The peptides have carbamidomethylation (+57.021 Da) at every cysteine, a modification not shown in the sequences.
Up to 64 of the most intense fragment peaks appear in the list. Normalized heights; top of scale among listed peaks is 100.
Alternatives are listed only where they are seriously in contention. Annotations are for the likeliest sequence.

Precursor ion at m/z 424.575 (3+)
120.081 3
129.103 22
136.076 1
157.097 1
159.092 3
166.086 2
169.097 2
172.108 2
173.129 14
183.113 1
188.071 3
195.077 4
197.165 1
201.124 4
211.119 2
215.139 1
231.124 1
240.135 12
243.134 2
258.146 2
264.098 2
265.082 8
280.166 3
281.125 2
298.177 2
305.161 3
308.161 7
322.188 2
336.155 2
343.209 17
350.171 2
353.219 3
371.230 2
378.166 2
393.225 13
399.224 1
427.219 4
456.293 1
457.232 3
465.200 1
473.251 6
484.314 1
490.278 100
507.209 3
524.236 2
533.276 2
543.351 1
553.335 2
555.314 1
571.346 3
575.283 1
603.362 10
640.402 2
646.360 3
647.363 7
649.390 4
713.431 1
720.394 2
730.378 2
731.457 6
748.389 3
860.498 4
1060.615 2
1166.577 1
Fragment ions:
  166.09 y1
  322.19 y2
  393.23 y3
  490.28 y4
  603.36 y5
  731.46 y6
  860.50 y7
  1060.62 y9
  305.16 y2-NH3
  473.25 y4-NH3
  195.08 b2-NH3
  281.13 b3-H2O
  524.24 b5-NH3
  169.10 internal-PA
  173.13 internal-SL-CO
  183.11 internal-SL-H2O
  201.12 internal-SL
  215.14 internal-LE-CO
  240.14 internal-EK-H2O
  243.13 internal-LE
  258.15 internal-EK
  280.17 internal-PSL-H2O
  298.18 internal-PSL
  353.22 internal-LEK-H2O
  371.23 internal-LEK
  427.22 internal-PSLE
  484.31 internal-LEKL
  555.31 internal-PSLEK
  120.08 immonium F
Match: NPSLEKLPARF
Assignment confidence: 99%
Modifications: none; Formula: C58H94N16O16; Bond coverage: 8 of 10; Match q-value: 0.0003; Organism: Caenorhabditis elegans; Observed mass: 1270.703 Da

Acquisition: Taxon: Caenorhabditis elegans. Protease for the digest: chymotrypsin.